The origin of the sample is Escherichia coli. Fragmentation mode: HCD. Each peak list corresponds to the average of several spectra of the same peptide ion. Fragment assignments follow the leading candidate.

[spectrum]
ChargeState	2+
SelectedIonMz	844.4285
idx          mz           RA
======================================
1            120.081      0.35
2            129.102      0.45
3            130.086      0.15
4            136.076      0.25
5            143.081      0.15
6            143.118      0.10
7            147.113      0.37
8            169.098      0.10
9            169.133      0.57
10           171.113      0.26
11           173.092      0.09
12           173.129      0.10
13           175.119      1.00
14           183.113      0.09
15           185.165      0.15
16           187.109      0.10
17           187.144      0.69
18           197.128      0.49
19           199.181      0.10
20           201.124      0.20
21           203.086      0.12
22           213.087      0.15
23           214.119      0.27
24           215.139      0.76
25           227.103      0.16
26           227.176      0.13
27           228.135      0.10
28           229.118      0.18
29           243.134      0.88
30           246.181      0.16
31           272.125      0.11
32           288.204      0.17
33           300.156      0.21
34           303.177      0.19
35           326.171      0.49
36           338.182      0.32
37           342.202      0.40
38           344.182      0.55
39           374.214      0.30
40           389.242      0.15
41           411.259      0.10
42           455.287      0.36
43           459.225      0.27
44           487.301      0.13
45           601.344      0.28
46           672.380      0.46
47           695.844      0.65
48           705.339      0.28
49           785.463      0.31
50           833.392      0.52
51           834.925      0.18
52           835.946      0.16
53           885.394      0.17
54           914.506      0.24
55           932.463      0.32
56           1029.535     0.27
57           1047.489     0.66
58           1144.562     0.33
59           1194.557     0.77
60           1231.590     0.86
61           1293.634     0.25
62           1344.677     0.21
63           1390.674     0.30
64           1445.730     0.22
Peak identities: 175.12 is y1; 215.14 is a2; 243.13 is b2; 303.18 is y2; 326.17 is b3-H2O; 344.18 is b3; 374.21 is y3; 487.30 is y4; 601.34 is y5; 672.38 is y6; 785.46 is y7; 914.51 is y8; 1029.54 is y9; 1144.56 is y10; 1231.59 is y11; 1344.68 is y12; 1445.73 is y13
Proposed peptides:
* IETLSDDELANLAQR	0.99
Intensity explained: 38%; Cleavages seen: 13 of 14; Protein match: Magnesium-transporting ATPase, P-type 1 (mgtA, P0ABB8); Protein's organism: Escherichia coli